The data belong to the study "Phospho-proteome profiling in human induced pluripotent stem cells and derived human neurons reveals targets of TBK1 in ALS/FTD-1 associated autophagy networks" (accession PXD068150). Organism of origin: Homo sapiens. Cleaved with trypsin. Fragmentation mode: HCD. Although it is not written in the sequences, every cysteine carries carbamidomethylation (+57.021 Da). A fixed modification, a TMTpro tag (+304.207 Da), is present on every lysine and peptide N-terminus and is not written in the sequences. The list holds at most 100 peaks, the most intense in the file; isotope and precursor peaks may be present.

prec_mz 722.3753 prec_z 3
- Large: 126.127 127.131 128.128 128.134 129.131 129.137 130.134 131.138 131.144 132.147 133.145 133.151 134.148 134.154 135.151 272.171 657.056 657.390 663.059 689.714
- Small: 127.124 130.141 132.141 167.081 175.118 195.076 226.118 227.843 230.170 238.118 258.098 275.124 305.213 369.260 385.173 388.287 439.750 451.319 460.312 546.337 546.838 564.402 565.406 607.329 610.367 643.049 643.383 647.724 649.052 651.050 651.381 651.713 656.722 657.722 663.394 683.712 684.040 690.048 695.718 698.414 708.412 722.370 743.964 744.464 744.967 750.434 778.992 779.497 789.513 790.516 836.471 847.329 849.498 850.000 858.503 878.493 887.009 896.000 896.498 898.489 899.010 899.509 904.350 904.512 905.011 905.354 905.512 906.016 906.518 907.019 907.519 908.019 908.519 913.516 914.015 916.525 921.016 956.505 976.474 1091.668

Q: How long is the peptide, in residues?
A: It contains 13 residues.

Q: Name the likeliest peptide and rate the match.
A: KLS(+79.97)GDQPAART(+79.97)PR
Reliability: firm

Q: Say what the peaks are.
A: 175.118: y1, 272.171: y2, 976.474: y8, 369.260: b1++, 750.434: y7-H3PO4, 878.493: y8-H3PO4, 439.750: y8-H3PO4++, 460.312: b3-H3PO4++, 1091.668: b5-H3PO4, 546.337: b5-H3PO4++, 610.367: b6-H3PO4++, 898.489: b11-H3PO4++, 689.714: prec-H3PO4+++, 722.370: prec+++, 305.213: cleaved tag, 126.127: tag reporter, 127.124: tag reporter, 127.131: tag reporter, 128.128: tag reporter, 128.134: tag reporter, 129.131: tag reporter, 129.137: tag reporter, 130.134: tag reporter, 130.141: tag reporter, 131.138: tag reporter, 131.144: tag reporter, 132.141: tag reporter, 132.147: tag reporter, 133.145: tag reporter, 133.151: tag reporter, 134.148: tag reporter, 134.154: tag reporter, 135.151: tag reporter, 546.838: b5-H3PO4++ 13C, 690.048: prec-H3PO4+++ 13C

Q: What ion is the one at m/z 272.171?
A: m/z 272.171 is y2: the last 2 residues (PR), charge 1+.

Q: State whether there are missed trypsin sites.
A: Yes; the enzyme missed 2, after K1 and R10.

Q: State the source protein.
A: Treacle protein (TCOF1, Q13428), residues 1348 to 1360.

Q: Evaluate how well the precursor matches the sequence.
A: Calculated m/z: 722.3757; error: -0.5 ppm.